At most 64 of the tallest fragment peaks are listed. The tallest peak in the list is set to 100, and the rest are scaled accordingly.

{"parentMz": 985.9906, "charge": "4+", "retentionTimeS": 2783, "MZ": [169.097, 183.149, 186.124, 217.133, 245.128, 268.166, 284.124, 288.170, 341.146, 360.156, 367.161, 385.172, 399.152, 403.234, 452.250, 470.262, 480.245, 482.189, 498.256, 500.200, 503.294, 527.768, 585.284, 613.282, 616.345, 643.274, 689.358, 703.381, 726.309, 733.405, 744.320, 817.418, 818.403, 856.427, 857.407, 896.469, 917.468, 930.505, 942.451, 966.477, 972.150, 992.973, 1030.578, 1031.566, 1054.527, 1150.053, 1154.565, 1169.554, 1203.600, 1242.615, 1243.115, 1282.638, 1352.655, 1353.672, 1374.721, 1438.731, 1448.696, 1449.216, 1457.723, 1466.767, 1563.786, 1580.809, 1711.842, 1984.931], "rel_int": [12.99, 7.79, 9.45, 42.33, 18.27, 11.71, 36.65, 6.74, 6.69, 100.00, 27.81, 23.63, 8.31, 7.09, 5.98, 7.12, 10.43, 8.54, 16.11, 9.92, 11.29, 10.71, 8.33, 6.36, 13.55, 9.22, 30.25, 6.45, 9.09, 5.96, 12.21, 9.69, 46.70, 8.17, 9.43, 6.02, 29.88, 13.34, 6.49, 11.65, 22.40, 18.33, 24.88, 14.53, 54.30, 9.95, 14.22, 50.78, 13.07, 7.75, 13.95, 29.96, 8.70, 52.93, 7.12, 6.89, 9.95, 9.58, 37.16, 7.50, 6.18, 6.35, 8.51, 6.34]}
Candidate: AVPFDPADTIPLGYK[Carbamidomethyl]SNITGDMNIAIDHVEGELTNR
Assignment confidence: 75%
Peak annotations:
503.29: y4
689.36: y6
818.40: y7
917.47: y8
1054.53: y9
527.77: y9^2+
1169.55: y10
585.28: y10^2+
1282.64: y11
1353.67: y12
1466.77: y13
1580.81: y14
1711.84: y15
856.43: y15^2+
942.45: y17^2+
1984.93: y18
992.97: y18^2+
1150.05: y21^2+
1242.62: y22^2+
1352.66: y24^2+
972.15: y26^3+
268.17: b3
1457.72: b14
1563.79: y14-17
1449.22: y26-17^2+
169.10: internal PA
217.13: internal PF-28
245.13: internal PF
284.12: internal DPA
360.16: internal PFD
385.17: internal PADT
399.15: internal DPAD
498.26: internal PADTI
616.35: internal PLGYK[Carbamidomethyl]
643.27: internal PFDPAD
703.38: internal PLGYK[Carbamidomethyl]S
1243.12: y22^2+ M+1

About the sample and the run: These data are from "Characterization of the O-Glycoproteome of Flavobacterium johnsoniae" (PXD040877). The sample derives from Flavobacterium johnsoniae UW101. Conditions of this sample: strain: UW101; extract: SDS-PAGE gel bands, trypsin digest. Digestion enzyme: trypsin. Run on Orbitrap Fusion Lumos.